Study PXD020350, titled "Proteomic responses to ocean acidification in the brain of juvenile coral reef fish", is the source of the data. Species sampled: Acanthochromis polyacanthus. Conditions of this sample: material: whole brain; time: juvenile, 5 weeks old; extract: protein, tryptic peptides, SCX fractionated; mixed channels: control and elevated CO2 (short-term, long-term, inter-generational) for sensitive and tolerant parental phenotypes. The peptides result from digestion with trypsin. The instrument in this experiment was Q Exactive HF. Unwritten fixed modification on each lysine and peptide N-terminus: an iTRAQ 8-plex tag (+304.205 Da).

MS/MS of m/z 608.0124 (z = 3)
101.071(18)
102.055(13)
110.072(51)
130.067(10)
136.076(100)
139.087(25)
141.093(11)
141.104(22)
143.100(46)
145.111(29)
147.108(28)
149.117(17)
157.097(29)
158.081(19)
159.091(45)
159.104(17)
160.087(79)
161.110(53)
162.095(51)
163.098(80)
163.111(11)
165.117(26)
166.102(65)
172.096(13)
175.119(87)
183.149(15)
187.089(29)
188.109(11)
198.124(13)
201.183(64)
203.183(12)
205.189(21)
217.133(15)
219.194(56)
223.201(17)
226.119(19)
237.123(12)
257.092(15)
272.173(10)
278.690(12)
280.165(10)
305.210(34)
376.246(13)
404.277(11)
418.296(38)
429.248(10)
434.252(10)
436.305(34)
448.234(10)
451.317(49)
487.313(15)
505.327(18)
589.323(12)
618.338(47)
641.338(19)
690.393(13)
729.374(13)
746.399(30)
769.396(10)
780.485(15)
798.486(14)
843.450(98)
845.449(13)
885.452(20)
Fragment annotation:
101.071,immonium Q
136.076,immonium Y
175.119,y(1)
305.210,whole tag
418.296,b(1)
448.234,y(4)
487.313,b(2)-18
505.327,b(2)
618.338,y(6)
729.374,y(7)-17
746.399,y(7)
843.450,y(8)
Proposed peptide: LSPITYPQGLAMAR (confidence 0.99)
Modified residues: only the fixed ones; Precursor mass error: +1.5 ppm; Explained intensity: 28%; Precursor neutral mass: 1821.015 Da; Order not shown by the fragments: P3-Y6, G9-L10, A11-A13